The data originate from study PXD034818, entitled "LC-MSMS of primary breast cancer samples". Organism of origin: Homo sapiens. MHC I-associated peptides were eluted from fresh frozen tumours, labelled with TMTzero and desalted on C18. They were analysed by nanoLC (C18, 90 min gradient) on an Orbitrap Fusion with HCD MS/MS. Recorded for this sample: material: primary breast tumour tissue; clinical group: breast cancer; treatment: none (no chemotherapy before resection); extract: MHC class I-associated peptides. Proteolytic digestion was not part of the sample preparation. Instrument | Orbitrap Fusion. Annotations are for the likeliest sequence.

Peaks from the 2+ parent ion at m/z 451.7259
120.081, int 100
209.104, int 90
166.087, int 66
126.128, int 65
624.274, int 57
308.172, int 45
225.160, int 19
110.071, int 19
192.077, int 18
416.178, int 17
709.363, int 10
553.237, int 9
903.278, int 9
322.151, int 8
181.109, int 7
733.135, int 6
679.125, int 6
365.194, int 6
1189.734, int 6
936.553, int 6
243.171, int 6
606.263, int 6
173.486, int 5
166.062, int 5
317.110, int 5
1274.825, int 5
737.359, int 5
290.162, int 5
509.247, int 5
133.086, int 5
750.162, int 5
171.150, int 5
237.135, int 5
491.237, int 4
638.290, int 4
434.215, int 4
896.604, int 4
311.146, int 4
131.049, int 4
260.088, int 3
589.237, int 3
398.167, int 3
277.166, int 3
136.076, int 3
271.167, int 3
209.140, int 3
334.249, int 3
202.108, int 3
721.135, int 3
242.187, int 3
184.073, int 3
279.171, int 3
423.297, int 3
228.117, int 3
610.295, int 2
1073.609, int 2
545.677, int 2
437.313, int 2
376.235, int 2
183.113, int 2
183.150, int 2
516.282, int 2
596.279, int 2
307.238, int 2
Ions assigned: 166.087 -> y1, 279.171 -> y2, 209.104 -> b2, 308.172 -> b3, 365.194 -> b4, 509.247 -> b6, 624.274 -> b7, 737.359 -> b8, 290.162 -> b3-H2O, 434.215 -> b5-H2O, 491.237 -> b6-H2O, 606.263 -> b7-H2O, 181.109 -> a2, 596.279 -> a7, 709.363 -> a8, 209.140 -> internal HV-CO, 237.135 -> internal HV, 260.088 -> internal SGD, 317.110 -> internal GSGD, 110.071 -> Imm-H, 120.081 -> Imm-F
Proposed peptides:
#1 AHVGSGDLF (prob. 0.99)
PTMs: none
Formula: C40H59N11O13
Calculated mass: 901.4294 Da
Intensity explained: 62%
Protein match: CDC42 small effector protein 2 (CDC42SE2, Q9NRR3)
Location: 39-47